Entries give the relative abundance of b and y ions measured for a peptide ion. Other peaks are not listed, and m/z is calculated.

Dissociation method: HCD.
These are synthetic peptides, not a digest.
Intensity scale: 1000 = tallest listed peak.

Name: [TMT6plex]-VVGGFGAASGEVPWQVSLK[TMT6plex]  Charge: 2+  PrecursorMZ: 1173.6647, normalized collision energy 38
<peaks>
329.239;1000 = b1
376.276;780 = y1
428.307;570 = b2
485.328;260 = b3
489.360;350 = y2
542.350;310 = b4
576.392;830 = y3
675.460;350 = y4
689.418;240 = b5
746.440;290 = b6
803.519;180 = y5
817.477;330 = b7
888.514;230 = b8
975.546;140 = b9
989.598;50 = y6
1032.568;90 = b10
1086.651;720 = y7
1161.610;530 = b11
1185.719;80 = y8
1260.679;340 = b12
1314.762;20 = y9
1371.783;40 = y10
1458.815;40 = y11
1529.853;30 = y12
1543.811;20 = b14
1657.911;10 = y14
1671.869;10 = b15
</peaks>

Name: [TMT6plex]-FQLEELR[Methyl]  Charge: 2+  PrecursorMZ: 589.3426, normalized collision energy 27
<peaks>
189.135;250 = y1
302.219;1000 = y2
377.239;100 = b1
431.261;100 = y3
505.297;70 = b2
560.304;20 = y4
618.381;50 = b3
747.424;110 = b4
801.446;60 = y6
876.466;530 = b5
989.551;110 = b6
</peaks>

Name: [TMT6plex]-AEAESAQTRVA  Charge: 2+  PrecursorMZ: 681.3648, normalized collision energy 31
<peaks>
189.123;60 = y2
301.207;220 = b1
345.224;30 = y3
430.250;330 = b2
446.272;50 = y4
501.287;160 = b3
574.331;50 = y5
587.307;1000 = b9++
630.330;410 = b4
636.841;400 = b10++
645.368;110 = y6
717.362;260 = b5
732.400;440 = y7
788.399;340 = b6
861.442;160 = y8
916.457;310 = b7
932.480;380 = y9
1017.505;100 = b8
1061.522;340 = y10
</peaks>

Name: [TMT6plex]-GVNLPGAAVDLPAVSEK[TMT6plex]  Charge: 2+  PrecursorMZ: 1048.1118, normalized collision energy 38
<peaks>
287.192;170 = b1
376.276;300 = y1
386.260;220 = b2
500.303;1000 = b3
505.318;110 = y2
592.350;300 = y3
613.387;580 = b4
691.419;100 = y4
710.440;20 = b5
741.922;10 = y13++
762.456;30 = y5
767.461;60 = b6
838.498;100 = b7
859.509;450 = y6
909.536;100 = b8
972.593;200 = y7
1008.604;50 = b9
1087.620;80 = y8
1123.631;180 = b10
1186.688;30 = y9
1236.715;60 = b11
1257.725;30 = y10
1328.762;10 = y11
1385.784;20 = y12
1404.805;10 = b13
1482.837;110 = y13
</peaks>

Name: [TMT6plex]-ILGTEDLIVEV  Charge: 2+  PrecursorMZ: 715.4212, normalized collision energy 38
<peaks>
118.086;30 = y1
247.129;30 = y2
343.254;80 = b1
346.197;20 = y3
456.338;80 = b2
513.360;40 = b3
614.407;100 = b4
743.450;70 = b5
858.477;1000 = b6
971.561;690 = b7
1084.645;180 = b8
1183.714;20 = b9
</peaks>

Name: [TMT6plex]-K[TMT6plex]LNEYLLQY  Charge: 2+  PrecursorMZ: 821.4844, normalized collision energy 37
<peaks>
182.081;40 = y1
310.140;30 = y2
472.302;790 = b4++
553.834;1000 = b5++
587.428;80 = b1
610.376;540 = b6++
666.918;120 = b7++
700.512;30 = b2
730.948;30 = b8++
814.555;50 = b3
943.598;140 = b4
1106.661;140 = b5
1219.745;80 = b6
1332.829;20 = b7
</peaks>

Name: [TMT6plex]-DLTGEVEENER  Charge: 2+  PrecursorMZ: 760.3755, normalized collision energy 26
<peaks>
175.119;970 = y1
304.162;60 = y2
345.197;1000 = b1
418.204;650 = y3
458.281;540 = b2
547.247;690 = y4
559.329;420 = b3
616.350;190 = b4
676.290;130 = y5
745.393;870 = b5
775.358;580 = y6
844.461;590 = b6
904.401;120 = y7
961.422;560 = y8
973.504;960 = b7
1062.470;670 = y9
1102.547;730 = b8
1175.554;800 = y10
1216.589;260 = b9
1345.632;730 = b10
</peaks>

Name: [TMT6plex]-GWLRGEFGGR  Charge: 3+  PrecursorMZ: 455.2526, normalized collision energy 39
<peaks>
175.119;440 = y1
218.619;30 = y4++
232.140;60 = y2
287.192;300 = b1
289.162;370 = y3
371.732;230 = b4++
389.701;70 = y7++
400.242;20 = b5++
436.230;840 = y4
446.243;90 = y8++
464.764;500 = b6++
473.271;1000 = b2
538.298;130 = b7++
539.283;140 = y9++
565.273;120 = y5
566.809;310 = b8++
586.355;330 = b3
595.319;470 = b9++
622.294;980 = y6
</peaks>

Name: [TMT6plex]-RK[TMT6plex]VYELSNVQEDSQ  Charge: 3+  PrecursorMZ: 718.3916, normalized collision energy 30
<peaks>
147.076;442 = y1
234.108;419 = y2
349.135;70 = y3
478.178;58 = y4
503.334;23 = b4++
567.855;93 = b5++
606.237;47 = y5
624.397;70 = b6++
667.913;93 = b7++
724.935;686 = b8++
774.469;675 = b9++
838.498;849 = b10++
903.020;547 = b11++
960.533;1000 = b12++
1004.049;407 = b13++
</peaks>